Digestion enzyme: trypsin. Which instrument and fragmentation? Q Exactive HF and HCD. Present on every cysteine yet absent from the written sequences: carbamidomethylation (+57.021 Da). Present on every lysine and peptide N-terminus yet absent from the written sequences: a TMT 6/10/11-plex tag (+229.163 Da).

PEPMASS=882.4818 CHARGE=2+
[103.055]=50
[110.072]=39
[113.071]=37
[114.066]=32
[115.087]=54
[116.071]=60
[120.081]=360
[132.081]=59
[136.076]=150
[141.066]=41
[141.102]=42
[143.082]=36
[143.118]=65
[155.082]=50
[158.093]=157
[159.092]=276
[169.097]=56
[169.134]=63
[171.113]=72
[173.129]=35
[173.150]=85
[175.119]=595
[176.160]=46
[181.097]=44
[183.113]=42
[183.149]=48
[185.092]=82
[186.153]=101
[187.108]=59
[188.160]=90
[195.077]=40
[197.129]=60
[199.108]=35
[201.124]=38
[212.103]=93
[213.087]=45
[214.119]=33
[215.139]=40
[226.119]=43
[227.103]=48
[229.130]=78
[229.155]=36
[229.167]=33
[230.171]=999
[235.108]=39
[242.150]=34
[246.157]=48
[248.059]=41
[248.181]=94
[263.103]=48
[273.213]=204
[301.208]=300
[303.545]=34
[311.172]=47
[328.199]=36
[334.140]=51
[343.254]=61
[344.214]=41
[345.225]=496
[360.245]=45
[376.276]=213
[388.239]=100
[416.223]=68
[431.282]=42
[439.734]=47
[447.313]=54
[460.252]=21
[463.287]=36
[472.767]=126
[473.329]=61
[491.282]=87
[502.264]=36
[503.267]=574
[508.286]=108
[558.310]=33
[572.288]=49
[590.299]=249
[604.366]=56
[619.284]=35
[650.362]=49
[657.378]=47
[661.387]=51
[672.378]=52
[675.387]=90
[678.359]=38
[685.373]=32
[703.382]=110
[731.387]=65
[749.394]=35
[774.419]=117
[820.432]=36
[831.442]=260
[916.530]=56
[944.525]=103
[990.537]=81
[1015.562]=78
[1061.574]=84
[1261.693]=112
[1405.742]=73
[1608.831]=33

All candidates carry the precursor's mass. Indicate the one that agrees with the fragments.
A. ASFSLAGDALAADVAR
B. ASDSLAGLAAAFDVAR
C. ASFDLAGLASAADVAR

Pick B, ASDSLAGLAAAFDVAR.

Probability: 0.99
Interpreted peaks: internal AA-CO at 115.087; imm. F at 120.081; internal AA at 143.082; internal GL-CO at 143.118; y(1)-NH3 at 158.093; internal GL at 171.113; internal SL-CO at 173.129; y(1) at 175.119; internal SL-H2O at 183.113; internal SL at 201.124; internal AAA at 214.119; y(2)-NH3 at 229.130; cleaved tag at 230.171; internal FD-CO at 235.108; internal LAG at 242.150; y(2) at 246.157; internal FD at 263.103; a(1) at 273.213; b(1) at 301.208; y(3)-NH3 at 328.199; internal AFD at 334.140; y(3) at 345.225; a(2) at 360.245; b(2) at 388.239; y(4) at 460.252; b(3) at 503.267; b(4)-H2O at 572.288; b(4) at 590.299; a(5) at 675.387; y(6) at 678.359; b(5)-H2O at 685.373; b(5) at 703.382; y(7)-H2O at 731.387; y(7) at 749.394; b(6) at 774.419; y(8) at 820.432; b(7) at 831.442; a(8) at 916.530; b(8) at 944.525; y(10) at 990.537; b(9) at 1015.562; y(11) at 1061.574; y(13) at 1261.693